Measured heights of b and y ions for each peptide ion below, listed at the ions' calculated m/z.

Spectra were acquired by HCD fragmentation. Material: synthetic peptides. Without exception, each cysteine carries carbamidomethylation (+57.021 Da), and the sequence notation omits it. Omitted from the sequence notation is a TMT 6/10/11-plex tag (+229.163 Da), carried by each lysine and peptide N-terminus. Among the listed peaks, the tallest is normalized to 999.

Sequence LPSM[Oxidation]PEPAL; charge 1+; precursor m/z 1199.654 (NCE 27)
300.19 200 y3
343.25 529 b1
440.31 60 b2
526.29 340 y5
527.34 160 b3
673.32 60 y6
674.37 769 b4
857.41 999 y8
900.47 699 b6
997.52 20 b7
1068.56 160 b8

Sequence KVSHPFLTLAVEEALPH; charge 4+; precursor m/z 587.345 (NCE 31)
156.08 234 y1
253.13 999 y2
304.20 32 b4^3
336.55 21 b5^3
366.21 64 y3
385.57 266 b6^3
397.71 53 y7^2
423.27 319 b7^3
437.25 117 y4
455.80 733 b4^2
456.95 436 b8^3
489.77 21 y9^2
494.65 191 b9^3
504.32 32 b5^2
518.33 393 b10^3
551.35 96 b11^3
566.29 138 y5
577.86 276 b6^2
594.36 85 b12^3
634.40 266 b7^2
684.92 308 b8^2
695.34 276 y6
741.47 202 b9^2
776.98 468 b10^2
794.40 213 y7
826.52 74 b11^2
865.44 170 y8
891.04 53 b12^2
910.59 53 b4
955.56 32 b13^2
978.53 53 y9
1079.57 53 y10
1192.66 42 y11

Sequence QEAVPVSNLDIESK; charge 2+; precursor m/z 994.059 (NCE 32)
358.23 164 b1
376.28 164 y1
463.31 254 y2
487.27 272 b2
558.31 726 b3
592.35 145 y3
657.38 999 b4
665.87 36 y10^2
705.43 291 y4
754.43 18 b5
820.46 109 y5
853.50 91 b6
933.55 54 y6
940.53 36 b7
1047.59 54 y7
1054.57 36 b8
1134.62 127 y8
1167.66 36 b9
1233.69 36 y9
1282.68 109 b10
1330.74 799 y10
1395.77 18 b11
1429.81 73 y11
1500.85 54 y12
1524.81 36 b12
1611.84 18 b13
1629.89 54 y13

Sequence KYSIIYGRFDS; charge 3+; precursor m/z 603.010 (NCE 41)
106.05 70 y1
221.08 70 y2
294.22 280 b1^2
368.15 30 y3
375.75 220 b2^2
419.27 999 b3^2
475.81 749 b4^2
524.25 30 y4
532.35 519 b5^2
581.27 100 y5
587.43 60 b1
613.88 100 b6^2
642.39 140 b7^2
744.33 160 y6
750.49 30 b2
837.52 70 b3
857.42 130 y7
950.61 60 b4
970.50 70 y8
1057.53 70 y9
1063.69 30 b5
1220.59 80 y10

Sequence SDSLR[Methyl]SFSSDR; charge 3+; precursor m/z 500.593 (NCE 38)
175.12 999 y1
290.15 30 y2
306.14 10 y5^2
317.20 40 b1
377.18 60 y3
401.73 70 b5^2
432.23 440 b2
434.72 20 y7^2
445.25 50 b6^2
464.21 230 y4
491.26 90 y8^2
518.78 70 b7^2
519.26 350 b3
534.78 480 y9^2
562.30 110 b8^2
605.82 90 b9^2
611.28 130 y5
632.35 160 b4
663.33 619 b10^2
698.31 330 y6

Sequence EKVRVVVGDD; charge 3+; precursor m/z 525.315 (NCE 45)
134.04 999 y1
249.07 470 y2
306.09 147 y3
358.74 676 b2^2
359.21 176 b1
408.27 617 b3^2
486.32 470 b4^2
535.86 264 b5^2
585.39 411 b6^2
634.93 118 b7^2
663.44 88 b8^2
720.95 147 b9^2

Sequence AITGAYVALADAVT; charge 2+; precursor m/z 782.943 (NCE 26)
219.13 95 y2
643.40 190 b5
806.46 476 b6
905.53 809 b7
976.57 999 b8
1089.65 190 b9
1160.69 143 b10
1275.71 95 b11
1346.75 95 b12

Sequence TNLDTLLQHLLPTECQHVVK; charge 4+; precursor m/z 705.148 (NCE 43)
331.22 70 b1
356.24 70 y4^2
376.28 879 y1
445.26 140 b2
475.34 999 y2
500.28 80 y6^2
558.34 100 b3
564.81 60 y7^2
574.41 460 y3
633.36 270 b9^2
663.86 250 y9^2
673.37 480 b4
689.90 130 b10^2
711.47 240 y4
720.40 60 y10^2
746.44 130 b11^2
774.42 529 b5
887.50 529 b6
1000.59 260 b7
1128.65 370 b8
1326.70 90 y9

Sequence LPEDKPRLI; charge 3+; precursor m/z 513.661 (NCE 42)
132.10 60 y1
245.19 90 y2
343.25 999 b1
428.30 949 y5^2
440.31 30 b2
485.82 120 y6^2
498.34 250 y4
521.32 609 b5^2
550.34 20 y7^2
569.35 200 b3
569.85 50 b6^2
598.86 899 y8^2
684.38 569 b4
855.60 40 y5
970.62 20 y6
1099.67 20 y7
1196.72 90 y8

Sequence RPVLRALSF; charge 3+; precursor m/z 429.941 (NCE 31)
166.09 999 y1
193.64 473 b1^2
253.12 491 y2
291.70 53 b3^2
348.24 70 b4^2
386.27 123 b1
426.29 88 b5^2
451.78 53 y8^2
461.81 70 b6^2
518.35 105 b7^2
561.87 70 b8^2
593.34 105 y5
706.42 263 y6
805.49 88 y7
902.55 543 y8

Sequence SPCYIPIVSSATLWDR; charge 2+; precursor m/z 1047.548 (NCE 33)
175.12 569 y1
290.15 40 y2
317.20 999 b1
476.23 40 y3
574.29 150 b3
589.31 30 y4
690.36 30 y5
737.35 480 b4
761.39 30 y6
848.43 30 y7
850.43 609 b5
889.45 20 y15^2
935.46 100 y8
947.49 10 b6
1034.53 70 y9
1060.57 60 b7
1147.61 20 y10
1159.64 40 b8
1244.66 599 y11
1246.67 160 b9
1357.75 60 y12
1404.74 10 b11
1520.81 20 y13
1777.89 60 y15